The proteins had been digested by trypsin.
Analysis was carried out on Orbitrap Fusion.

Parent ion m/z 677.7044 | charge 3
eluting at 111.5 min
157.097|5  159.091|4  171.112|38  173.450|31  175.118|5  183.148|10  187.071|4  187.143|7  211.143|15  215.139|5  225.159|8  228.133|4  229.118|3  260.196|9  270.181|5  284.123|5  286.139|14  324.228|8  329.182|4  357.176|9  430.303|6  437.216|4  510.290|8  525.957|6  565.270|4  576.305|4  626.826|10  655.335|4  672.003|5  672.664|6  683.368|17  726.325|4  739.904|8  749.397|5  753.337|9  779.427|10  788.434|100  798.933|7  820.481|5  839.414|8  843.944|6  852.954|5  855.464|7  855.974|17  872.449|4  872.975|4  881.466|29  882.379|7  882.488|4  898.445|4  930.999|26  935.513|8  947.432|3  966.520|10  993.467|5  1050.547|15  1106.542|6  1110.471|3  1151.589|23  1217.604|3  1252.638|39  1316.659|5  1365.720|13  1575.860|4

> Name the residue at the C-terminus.
It is lysine (K).

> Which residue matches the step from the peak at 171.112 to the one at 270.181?
Gap 99.069: valine (V), residue mass 99.068.

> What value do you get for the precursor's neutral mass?
Computed: 2030.091 Da. Method: (m/z − 1.00728) × 3.

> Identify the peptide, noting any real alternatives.
VAVGEPLLTTDDDFKAVIK, 0.99

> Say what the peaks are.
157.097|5 [VG internal]  159.091|4 [unknown]  171.112|38 [b2]  173.450|31 [unknown]  175.118|5 [unknown]  183.148|10 [PL-CO internal]  187.071|4 [GE internal]  187.143|7 [LT-CO internal]  211.143|15 [PL internal]  215.139|5 [LT internal]  225.159|8 [unknown]  228.133|4 [AVG internal]  229.118|3 [unknown]  260.196|9 [y2]  270.181|5 [b3]  284.123|5 [GEP internal]  286.139|14 [VGE internal]  324.228|8 [PLL internal]  329.182|4 [unknown]  357.176|9 [AVGE internal]  430.303|6 [y4]  437.216|4 [unknown]  510.290|8 [unknown]  525.957|6 [unknown]  565.270|4 [unknown]  576.305|4 [y10++]  626.826|10 [y11++]  655.335|4 [unknown]  672.003|5 [unknown]  672.664|6 [unknown]  683.368|17 [y12++]  726.325|4 [unknown]  739.904|8 [y13++]  749.397|5 [unknown]  753.337|9 [unknown]  779.427|10 [y14-H2O++]  788.434|100 [y14++]  798.933|7 [unknown]  820.481|5 [y7]  839.414|8 [unknown]  843.944|6 [y15-H2O++]  852.954|5 [y15++]  855.464|7 [unknown]  855.974|17 [unknown]  872.449|4 [y16-H2O++]  872.975|4 [unknown]  881.466|29 [y16++]  882.379|7 [unknown]  882.488|4 [unknown]  898.445|4 [unknown]  930.999|26 [y17++]  935.513|8 [y8]  947.432|3 [unknown]  966.520|10 [y18++]  993.467|5 [unknown]  1050.547|15 [y9]  1106.542|6 [unknown]  1110.471|3 [unknown]  1151.589|23 [y10]  1217.604|3 [unknown]  1252.638|39 [y11]  1316.659|5 [unknown]  1365.720|13 [y12]  1575.860|4 [y14]

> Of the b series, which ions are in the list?
b2 and b3.

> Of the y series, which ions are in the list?
y2, y4, y7, y8, y9, y10, y11, y12, y13, y14, y15, y16, y17 and y18.

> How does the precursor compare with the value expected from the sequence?
That is an error of -1.1 ppm, since the calculated m/z is 677.7051.